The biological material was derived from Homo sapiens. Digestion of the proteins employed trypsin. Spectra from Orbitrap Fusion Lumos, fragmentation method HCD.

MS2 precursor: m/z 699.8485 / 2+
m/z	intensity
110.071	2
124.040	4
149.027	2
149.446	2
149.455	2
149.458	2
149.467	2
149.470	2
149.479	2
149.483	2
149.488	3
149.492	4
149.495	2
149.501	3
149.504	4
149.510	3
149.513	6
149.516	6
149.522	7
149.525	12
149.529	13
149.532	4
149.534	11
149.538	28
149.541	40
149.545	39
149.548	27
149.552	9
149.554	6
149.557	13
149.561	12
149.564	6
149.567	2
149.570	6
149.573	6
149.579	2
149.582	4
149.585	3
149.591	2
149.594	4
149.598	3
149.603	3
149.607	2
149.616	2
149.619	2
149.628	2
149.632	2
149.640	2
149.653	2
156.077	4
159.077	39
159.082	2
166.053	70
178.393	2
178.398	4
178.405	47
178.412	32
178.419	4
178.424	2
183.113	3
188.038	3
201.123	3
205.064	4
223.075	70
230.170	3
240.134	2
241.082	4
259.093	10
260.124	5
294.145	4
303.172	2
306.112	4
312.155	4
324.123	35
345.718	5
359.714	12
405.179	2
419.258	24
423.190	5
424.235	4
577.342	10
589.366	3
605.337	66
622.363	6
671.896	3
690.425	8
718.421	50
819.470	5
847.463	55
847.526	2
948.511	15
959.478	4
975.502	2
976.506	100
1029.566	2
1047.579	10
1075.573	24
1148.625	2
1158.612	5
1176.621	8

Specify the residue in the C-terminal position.
M, that is, methionine.

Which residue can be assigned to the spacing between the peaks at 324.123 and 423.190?
It works out to 99.067, which fits valine (V) (residue mass 99.068).

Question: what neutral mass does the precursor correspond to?
Taking the proton mass 1.00728 off the m/z and then multiplying by 2 gives 1397.682 Da.

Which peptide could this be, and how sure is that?
[TMTpro]-NWIEEVTGM[Oxidation], probability 0.99

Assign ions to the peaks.
b5 976.506
y2 223.075
y1 166.053
b2 605.337
b4 847.463
b3 718.421
y2-CH4SO 159.077
y3 324.123
b1 419.258
b6 1075.573
a5 948.511
a2 577.342
a6 1047.579
EE internal 259.093
a3 690.425
b7 1176.621
a4 819.470
b7-H2O 1158.612
y3-CH4SO 260.124
y4 423.190
y3-H2O 306.112
EE-H2O internal 241.082
y2-H2O 205.064
b5-NH3 959.478
VT internal 201.123
VT-H2O internal 183.113
a7 1148.625
y4-H2O 405.179